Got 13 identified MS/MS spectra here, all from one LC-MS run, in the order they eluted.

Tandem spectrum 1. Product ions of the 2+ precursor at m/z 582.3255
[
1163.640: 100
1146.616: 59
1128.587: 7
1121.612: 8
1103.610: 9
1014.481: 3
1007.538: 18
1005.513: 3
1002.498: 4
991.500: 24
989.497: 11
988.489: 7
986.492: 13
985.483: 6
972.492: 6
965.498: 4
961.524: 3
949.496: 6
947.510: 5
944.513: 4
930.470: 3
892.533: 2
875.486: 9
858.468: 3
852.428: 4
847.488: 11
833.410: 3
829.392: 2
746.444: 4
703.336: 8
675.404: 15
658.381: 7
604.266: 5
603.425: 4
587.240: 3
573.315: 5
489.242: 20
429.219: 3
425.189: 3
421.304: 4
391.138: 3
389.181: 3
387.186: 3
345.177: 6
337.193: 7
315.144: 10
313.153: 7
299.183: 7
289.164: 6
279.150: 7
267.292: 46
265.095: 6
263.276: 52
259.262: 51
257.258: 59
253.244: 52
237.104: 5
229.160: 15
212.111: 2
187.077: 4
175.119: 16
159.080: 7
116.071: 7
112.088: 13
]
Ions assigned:
- 175.12: y1
- 289.16: y2
- 489.24: y4
- 604.27: y5
- 703.34: y6
- 675.40: b3
- 746.44: b4
- 875.49: b5
- 587.24: y5-NH3
- 658.38: b3-NH3
- 858.47: b5-NH3
- 972.49: b6-NH3
- 847.49: a5
- 573.32: p-H2O++
- 1163.64: p
- 112.09: imm R-NH3
Ranking:
  [TMTpro]-RVDAENR [90%]

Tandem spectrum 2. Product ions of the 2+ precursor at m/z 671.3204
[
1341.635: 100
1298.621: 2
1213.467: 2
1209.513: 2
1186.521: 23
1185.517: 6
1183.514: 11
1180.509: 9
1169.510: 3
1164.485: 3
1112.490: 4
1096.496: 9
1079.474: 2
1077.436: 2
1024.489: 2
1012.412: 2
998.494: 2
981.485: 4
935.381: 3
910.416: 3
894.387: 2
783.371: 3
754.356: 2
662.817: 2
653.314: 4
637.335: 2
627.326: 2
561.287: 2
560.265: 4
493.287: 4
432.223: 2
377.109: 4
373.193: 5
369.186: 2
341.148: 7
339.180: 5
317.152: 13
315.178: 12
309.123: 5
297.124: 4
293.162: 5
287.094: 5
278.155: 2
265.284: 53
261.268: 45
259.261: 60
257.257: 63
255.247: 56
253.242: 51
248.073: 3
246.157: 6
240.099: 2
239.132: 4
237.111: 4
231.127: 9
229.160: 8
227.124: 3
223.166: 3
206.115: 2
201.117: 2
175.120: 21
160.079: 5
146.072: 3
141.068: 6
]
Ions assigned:
- 175.12: y1
- 246.16: y2
- 432.22: y4
- 493.29: b2
- 910.42: b5
- 1096.50: b7
- 1079.47: b7-NH3
- 662.82: p-NH3++
- 1341.64: p
Ranking:
  [TMTpro]-TSC[Carbamidomethyl]EQADAR [90%]

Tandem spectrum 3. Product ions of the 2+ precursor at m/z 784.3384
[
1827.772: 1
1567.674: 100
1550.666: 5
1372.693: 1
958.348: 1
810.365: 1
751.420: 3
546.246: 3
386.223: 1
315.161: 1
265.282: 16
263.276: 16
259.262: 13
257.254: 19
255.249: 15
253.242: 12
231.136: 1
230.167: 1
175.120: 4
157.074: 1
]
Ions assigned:
- 175.12: y1
- 546.25: y4
- 810.37: b4
- 958.35: y8-NH3
- 1567.67: p
Ranking:
  [TMTpro]-C[Carbamidomethyl]QC[Carbamidomethyl]GPDC[Carbamidomethyl]PNR [90%]

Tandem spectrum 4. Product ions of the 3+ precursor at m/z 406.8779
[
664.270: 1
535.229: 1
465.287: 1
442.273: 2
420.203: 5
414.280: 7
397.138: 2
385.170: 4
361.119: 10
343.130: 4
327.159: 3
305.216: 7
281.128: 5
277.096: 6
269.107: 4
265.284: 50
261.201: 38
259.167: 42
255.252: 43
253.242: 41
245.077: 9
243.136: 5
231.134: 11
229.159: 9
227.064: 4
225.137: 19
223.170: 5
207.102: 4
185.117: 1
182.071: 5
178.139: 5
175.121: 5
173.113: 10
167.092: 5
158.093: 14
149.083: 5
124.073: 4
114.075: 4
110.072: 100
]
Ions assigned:
- 175.12: y1
- 420.20: y4
- 535.23: y5
- 664.27: y6
- 442.27: b1
- 158.09: y1-NH3
- 414.28: a1
- 361.12: int DGMG
- 110.07: imm H
- 305.22: whole tag
Ranking:
  [TMTpro]-HIEDGMGR [99%]

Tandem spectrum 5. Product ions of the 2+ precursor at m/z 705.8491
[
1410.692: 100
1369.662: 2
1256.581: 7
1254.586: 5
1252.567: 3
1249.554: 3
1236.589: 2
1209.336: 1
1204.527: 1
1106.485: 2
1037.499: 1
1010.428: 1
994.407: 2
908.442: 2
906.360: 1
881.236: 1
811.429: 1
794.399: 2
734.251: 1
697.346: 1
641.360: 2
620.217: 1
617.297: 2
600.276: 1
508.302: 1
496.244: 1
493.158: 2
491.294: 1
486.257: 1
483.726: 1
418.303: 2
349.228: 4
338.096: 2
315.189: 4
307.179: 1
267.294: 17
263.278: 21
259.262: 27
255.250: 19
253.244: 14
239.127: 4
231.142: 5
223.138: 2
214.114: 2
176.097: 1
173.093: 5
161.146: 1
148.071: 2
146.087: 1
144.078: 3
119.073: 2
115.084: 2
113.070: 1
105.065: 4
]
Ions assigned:
- 617.30: y5
- 906.36: y7
- 418.30: b1
- 794.40: b4
- 908.44: b5
- 1037.50: b6
- 1236.59: b8
- 600.28: y5-NH3
- 697.35: p-NH3++
- 1410.69: p
Ranking:
  [TMTpro]-ISC[Carbamidomethyl]ENEQAR [90%]

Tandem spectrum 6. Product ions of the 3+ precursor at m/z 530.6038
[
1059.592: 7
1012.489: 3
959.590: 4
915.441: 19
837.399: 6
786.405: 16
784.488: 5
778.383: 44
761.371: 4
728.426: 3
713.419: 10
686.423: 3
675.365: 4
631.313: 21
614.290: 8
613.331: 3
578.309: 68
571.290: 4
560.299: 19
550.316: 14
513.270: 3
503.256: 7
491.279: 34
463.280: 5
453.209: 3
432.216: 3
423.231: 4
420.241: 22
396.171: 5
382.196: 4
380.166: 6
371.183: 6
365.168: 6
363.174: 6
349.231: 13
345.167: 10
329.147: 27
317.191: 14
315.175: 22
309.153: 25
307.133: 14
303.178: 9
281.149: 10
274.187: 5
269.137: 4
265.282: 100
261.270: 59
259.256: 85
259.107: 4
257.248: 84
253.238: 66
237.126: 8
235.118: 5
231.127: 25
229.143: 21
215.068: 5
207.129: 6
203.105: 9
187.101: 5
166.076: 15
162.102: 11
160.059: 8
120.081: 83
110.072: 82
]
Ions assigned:
- 303.18: y2
- 432.22: y3
- 503.26: y4
- 631.31: y5
- 778.38: y6
- 915.44: y7
- 1012.49: y8
- 420.24: b1
- 491.28: b2
- 578.31: b3
- 675.37: b4
- 614.29: y5-NH3
- 560.30: b3-H2O
- 571.29: b8-NH3++
- 463.28: a2
- 550.32: a3
- 329.15: int QAE
- 110.07: imm H
- 120.08: imm F
Ranking:
  [TMTpro]-DASPHFQAEQR [99%]

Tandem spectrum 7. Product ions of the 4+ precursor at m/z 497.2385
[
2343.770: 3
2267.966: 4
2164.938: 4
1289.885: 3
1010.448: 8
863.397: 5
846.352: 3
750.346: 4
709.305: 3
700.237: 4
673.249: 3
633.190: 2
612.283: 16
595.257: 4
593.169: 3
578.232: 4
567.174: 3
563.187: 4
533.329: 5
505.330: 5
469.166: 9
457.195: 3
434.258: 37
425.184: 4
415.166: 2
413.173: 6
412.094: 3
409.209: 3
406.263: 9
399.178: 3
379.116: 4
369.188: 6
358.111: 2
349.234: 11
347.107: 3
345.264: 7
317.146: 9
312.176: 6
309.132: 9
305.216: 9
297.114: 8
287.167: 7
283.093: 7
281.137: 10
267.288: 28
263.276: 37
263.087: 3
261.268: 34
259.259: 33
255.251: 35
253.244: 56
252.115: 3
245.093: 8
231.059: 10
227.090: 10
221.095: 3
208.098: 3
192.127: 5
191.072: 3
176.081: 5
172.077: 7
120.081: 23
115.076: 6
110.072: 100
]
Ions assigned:
- 312.18: y2
- 612.28: y5
- 863.40: y7
- 1010.45: y8
- 434.26: b1
- 533.33: b2
- 595.26: y5-NH3
- 846.35: y7-NH3
- 406.26: a1
- 505.33: a2
- 309.13: int HNG
- 399.18: int FNH
- 110.07: imm H
- 120.08: imm F
- 305.22: whole tag
Ranking:
  [TMTpro]-EVPDAC[Carbamidomethyl]FNHNGEHR [90%]

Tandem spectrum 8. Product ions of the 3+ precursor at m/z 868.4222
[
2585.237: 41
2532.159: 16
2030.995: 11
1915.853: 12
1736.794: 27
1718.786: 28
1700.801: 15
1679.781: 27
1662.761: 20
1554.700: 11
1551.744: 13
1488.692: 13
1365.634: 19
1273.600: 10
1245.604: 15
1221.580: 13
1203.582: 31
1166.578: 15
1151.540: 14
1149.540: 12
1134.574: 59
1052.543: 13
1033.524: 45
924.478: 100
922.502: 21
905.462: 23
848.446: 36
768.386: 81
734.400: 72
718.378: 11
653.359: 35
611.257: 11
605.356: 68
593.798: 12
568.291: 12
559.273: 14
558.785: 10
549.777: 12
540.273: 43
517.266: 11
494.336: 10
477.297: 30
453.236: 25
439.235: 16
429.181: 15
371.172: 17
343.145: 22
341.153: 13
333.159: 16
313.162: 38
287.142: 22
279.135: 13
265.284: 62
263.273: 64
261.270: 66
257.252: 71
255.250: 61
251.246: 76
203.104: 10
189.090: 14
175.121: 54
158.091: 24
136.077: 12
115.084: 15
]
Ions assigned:
- 175.12: y1
- 439.24: y3
- 540.27: y4
- 653.36: y5
- 768.39: y6
- 924.48: y8
- 1052.54: y9
- 1166.58: y10
- 477.30: b2
- 605.36: b3
- 734.40: b4
- 848.45: b5
- 905.46: b6
- 1033.52: b7
- 1134.57: b8
- 1221.58: b9
- 1551.74: b12
- 1679.78: b13
- 1736.79: b14
- 158.09: y1-NH3
- 1149.54: y10-NH3
- 1365.63: y12-NH3
- 1203.58: b9-H2O
- 1662.76: b13-NH3
- 1718.79: b14-H2O
- 203.10: int TT
- 136.08: imm Y
Ranking:
  [TMTpro]-TAQENGQTSSENQGVDITTYR [99%]

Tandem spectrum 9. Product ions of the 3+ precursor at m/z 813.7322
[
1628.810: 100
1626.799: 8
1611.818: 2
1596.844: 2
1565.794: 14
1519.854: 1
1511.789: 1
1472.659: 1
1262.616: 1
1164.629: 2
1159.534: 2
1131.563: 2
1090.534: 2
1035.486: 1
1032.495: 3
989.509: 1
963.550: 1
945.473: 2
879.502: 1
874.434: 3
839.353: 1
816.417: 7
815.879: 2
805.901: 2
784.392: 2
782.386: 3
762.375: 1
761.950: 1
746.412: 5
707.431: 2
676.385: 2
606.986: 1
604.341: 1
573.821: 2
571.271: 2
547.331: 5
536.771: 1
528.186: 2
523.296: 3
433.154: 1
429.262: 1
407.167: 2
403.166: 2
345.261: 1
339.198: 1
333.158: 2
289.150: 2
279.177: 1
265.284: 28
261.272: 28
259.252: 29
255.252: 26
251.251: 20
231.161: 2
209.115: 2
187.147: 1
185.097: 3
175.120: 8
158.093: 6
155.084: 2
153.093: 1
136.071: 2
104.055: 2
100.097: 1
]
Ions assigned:
- 175.12: y1
- 604.34: y5
- 816.42: y7
- 945.47: y8
- 1032.50: y9
- 1131.56: y10
- 1262.62: y11
- 746.41: b4
- 989.51: b6
- 1090.53: b7
- 158.09: y1-NH3
- 104.06: imm M
Ranking:
  [TMTpro]-NQQAQDTSMVSEPDSQTLR [90%]

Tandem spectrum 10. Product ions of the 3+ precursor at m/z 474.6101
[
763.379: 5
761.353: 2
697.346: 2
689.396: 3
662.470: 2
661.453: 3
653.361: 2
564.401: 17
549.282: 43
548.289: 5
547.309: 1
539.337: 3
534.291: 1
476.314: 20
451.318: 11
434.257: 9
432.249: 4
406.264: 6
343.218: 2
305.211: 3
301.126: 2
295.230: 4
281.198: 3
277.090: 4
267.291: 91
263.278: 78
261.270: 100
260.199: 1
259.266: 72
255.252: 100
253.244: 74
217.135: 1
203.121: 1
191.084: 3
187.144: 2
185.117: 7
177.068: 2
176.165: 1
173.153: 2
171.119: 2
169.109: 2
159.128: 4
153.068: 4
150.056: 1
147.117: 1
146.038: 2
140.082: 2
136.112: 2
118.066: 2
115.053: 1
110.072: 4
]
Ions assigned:
- 451.32: y1
- 564.40: y2
- 661.45: y3
- 434.26: b1
- 549.28: b2
- 761.35: b4
- 406.26: a1
- 305.21: whole tag
Ranking:
  [TMTpro]-EDPDPLK[TMTpro] [90%]

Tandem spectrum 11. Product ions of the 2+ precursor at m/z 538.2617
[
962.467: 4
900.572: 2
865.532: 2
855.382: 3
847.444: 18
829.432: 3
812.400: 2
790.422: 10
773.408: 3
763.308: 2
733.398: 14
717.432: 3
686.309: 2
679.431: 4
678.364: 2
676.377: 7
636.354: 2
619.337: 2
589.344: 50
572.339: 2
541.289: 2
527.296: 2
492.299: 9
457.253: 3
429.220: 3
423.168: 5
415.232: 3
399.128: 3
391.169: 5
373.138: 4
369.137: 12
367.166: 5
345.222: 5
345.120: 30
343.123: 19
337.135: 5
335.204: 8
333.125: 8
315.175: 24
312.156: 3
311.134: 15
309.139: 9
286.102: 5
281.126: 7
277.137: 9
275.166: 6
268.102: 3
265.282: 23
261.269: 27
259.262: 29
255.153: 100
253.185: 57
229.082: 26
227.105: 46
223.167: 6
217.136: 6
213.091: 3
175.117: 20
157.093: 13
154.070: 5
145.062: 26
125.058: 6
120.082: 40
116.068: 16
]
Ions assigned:
- 175.12: y1
- 345.22: y3
- 492.30: y4
- 589.34: y5
- 676.38: y6
- 733.40: y7
- 790.42: y8
- 847.44: y9
- 962.47: y10
- 229.08: b2
- 286.10: b3
- 343.12: b4
- 773.41: y8-NH3
- 829.43: y9-H2O
- 415.23: int PFLG
- 120.08: imm F
Ranking:
  [Acetyl]-ADGGGSPFLGR [99%]

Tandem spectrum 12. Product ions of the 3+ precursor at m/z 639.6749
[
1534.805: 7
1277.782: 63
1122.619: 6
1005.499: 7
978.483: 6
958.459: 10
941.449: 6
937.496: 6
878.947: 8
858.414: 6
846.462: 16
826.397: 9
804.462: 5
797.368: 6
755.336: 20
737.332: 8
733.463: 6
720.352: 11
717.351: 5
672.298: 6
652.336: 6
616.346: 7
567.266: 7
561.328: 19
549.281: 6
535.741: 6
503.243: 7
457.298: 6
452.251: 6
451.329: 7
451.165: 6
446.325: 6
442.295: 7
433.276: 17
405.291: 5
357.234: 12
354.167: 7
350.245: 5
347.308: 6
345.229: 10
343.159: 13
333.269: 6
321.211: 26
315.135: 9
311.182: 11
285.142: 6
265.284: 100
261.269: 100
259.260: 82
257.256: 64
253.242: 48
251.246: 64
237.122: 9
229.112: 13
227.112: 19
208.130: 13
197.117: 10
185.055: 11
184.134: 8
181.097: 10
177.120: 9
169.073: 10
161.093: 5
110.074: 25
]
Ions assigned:
- 720.35: y6
- 958.46: y8
- 433.28: b1
- 561.33: b2
- 846.46: b5
- 110.07: imm H
Ranking:
  [TMTpro]-QQVEGLTHSLESER [90%]

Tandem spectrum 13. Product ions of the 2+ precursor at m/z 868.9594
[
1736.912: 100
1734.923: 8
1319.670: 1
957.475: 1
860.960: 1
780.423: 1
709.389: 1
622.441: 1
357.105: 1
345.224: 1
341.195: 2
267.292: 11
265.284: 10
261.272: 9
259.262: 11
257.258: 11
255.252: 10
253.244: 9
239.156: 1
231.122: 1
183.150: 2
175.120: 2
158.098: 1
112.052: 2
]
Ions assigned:
- 175.12: y1
- 345.22: y3
- 709.39: b3
- 780.42: b4
- 1736.91: p
Ranking:
  [TMTpro]-EFQAPIGSEEGLR [90%]

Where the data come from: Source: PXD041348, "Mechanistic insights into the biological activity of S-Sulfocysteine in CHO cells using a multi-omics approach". The sample material stems from Cricetulus griseus. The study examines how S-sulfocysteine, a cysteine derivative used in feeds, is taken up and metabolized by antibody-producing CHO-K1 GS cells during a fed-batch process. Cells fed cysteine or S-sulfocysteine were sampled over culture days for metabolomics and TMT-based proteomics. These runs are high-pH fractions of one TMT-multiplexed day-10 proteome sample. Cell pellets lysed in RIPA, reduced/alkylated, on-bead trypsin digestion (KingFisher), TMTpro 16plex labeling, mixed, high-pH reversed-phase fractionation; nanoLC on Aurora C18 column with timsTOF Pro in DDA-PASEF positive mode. Sample conditions: run type: fraction series; strain: CHO-K1 GS; material: cells; extract: tryptic peptides, high pH reversed-phase fraction; fraction: fraction 1. The digesting enzyme was trypsin. Spectra from timsTOF Pro.